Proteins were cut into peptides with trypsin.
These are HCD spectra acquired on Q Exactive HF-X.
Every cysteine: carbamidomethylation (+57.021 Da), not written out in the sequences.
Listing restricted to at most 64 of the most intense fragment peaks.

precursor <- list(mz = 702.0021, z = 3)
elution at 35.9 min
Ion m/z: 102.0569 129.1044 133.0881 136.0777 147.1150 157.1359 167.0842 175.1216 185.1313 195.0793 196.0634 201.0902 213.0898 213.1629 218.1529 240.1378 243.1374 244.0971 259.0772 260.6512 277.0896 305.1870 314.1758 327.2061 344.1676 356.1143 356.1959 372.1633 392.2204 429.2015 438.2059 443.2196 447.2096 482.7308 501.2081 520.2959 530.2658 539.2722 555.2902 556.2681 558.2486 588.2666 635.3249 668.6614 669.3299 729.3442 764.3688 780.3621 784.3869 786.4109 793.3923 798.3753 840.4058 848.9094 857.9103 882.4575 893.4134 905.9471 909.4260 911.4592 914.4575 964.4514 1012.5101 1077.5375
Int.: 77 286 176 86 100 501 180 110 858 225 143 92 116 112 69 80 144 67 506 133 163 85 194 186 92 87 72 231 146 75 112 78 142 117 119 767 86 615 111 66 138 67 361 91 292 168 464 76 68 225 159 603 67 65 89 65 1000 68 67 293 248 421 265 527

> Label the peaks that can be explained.
a1+ (102.0569), y1-H2O+ (129.1044), immonium Y (136.0777), y1+ (147.1150), b2-CH4SO+ (213.0898), y2+ (218.1529), b2-H2O+ (259.0772), b2+ (277.0896), y3+ (305.1870), b3-H2O+ (372.1633), y4+ (392.2204), b4-H2O+ (501.2081), y5+ (555.2902), b10-H2O++ (588.2666), y6+ (669.3299), y13++ (729.3442), y7-H2O+ (780.3621), y14-H2O++ (784.3869), y14++ (793.3923), y7+ (798.3753), b7-H2O+ (840.4058), y15-H2O++ (848.9094), y15++ (857.9103), y16-CH4SO++ (882.4575), y16-NH3++ (905.9471), y8+ (911.4592), y16++ (914.4575), y9+ (1012.5101)

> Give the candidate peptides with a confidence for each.
EM(+15.99)LEKPNSM(+15.99)TLENYSSAK
P(correct): 99%
Also possible: nothing close

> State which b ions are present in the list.
b2.

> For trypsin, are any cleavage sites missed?
It has none.

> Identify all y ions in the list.
y1, y2, y3, y4, y5, y6, y7, y8, y9, y13, y14, y15 and y16.